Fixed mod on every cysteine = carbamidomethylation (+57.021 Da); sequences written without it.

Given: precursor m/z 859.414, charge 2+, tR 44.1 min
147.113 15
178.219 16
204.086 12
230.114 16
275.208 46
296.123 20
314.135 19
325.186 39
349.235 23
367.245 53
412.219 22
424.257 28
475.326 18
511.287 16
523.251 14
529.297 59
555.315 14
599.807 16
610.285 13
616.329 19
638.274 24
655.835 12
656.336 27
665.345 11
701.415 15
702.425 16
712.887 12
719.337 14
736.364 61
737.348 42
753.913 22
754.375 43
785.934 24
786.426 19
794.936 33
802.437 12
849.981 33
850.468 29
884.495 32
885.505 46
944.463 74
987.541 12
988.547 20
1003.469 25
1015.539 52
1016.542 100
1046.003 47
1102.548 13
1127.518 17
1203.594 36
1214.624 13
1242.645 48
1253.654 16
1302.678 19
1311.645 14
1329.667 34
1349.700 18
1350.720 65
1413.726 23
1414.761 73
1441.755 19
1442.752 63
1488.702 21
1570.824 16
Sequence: TQGEVTVEEGSLSPER (probable)
Mods: none
Chemical formula: C70H116N20O30
Theoretical neutral mass: 1716.8166 Da
Backbone bonds with an ion: 5 of 15
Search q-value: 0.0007
Protein: FYN-binding protein 2 (FYB2, Q5VWT5)
Organism: Homo sapiens
Order not fixed by the main ion series: T1-Q2, G3-E4, E8-R16
Fragment ions:
1003.469 y9
1102.548 y10
1203.594 y11
1302.678 y12
1488.702 y14
230.114 b2
736.364 y14-NH3++
Further peaks fit a co-eluting peptide: LPRPPPPEMPESLKK [z=2] - y1 147.113, y2 275.208, b3 367.245, y4 475.326, b9 1015.539, b13 1441.755

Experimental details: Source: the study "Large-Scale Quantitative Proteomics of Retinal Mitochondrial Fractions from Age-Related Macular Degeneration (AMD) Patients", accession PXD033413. The analysed material came from Homo sapiens. The sample: material: retinal pigment epithelium, organelle-enriched fraction; clinical group: no AMD (Minnesota Grading System stage 1). Peptides were generated by digestion with trypsin. Mass spectrometer: Orbitrap Fusion Lumos.